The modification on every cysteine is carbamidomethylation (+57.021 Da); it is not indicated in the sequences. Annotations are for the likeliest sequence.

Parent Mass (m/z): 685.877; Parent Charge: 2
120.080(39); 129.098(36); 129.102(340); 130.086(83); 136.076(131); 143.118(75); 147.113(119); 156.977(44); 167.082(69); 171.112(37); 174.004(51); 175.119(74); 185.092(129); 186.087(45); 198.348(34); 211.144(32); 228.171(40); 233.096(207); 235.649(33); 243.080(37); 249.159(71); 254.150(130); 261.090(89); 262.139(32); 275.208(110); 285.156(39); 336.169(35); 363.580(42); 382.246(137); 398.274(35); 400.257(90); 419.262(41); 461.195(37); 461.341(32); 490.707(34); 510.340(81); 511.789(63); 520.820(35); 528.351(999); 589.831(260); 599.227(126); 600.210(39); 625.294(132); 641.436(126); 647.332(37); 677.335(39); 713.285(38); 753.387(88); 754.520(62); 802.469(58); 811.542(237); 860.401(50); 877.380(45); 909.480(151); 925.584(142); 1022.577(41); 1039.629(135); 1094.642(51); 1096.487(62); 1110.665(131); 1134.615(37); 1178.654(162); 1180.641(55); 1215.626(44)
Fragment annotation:
528.351  y5
129.102  y1-18
811.542  y8
233.096  a2
925.584  y9
382.246  internal-PGVK
1039.629  y10
1110.665  y11
254.150  internal-PGV
599.227  b6-18
641.436  y6
147.113  y1
275.208  y2
261.090  b2
130.086  y1-17
143.118  internal-GL-28
754.520  y7
186.087  internal-AN
228.171  internal-VK
285.156  internal-NGL
600.210  b6-17
171.112  internal-GL
243.080  b2-18
211.144  internal-IP
Interpretation: EMANNGLIPGVKK 99%
Mods: none
Matched intensity: 57%
Bond coverage: 9 of 12
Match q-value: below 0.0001
Protein: Small ribosomal subunit protein uS14 (rpsN, A5FN08)
Residues: 74-86
Precursor neutral mass: 1369.739 Da
Residues whose order the peaks leave open: E1-M2, P9-V11

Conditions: The sample analysed here came from Flavobacterium johnsoniae UW101. Recorded for this sample: strain: UW101; extract: SDS-PAGE gel bands, trypsin digest. The digesting enzyme was trypsin. Acquisition was done on Orbitrap Fusion Lumos.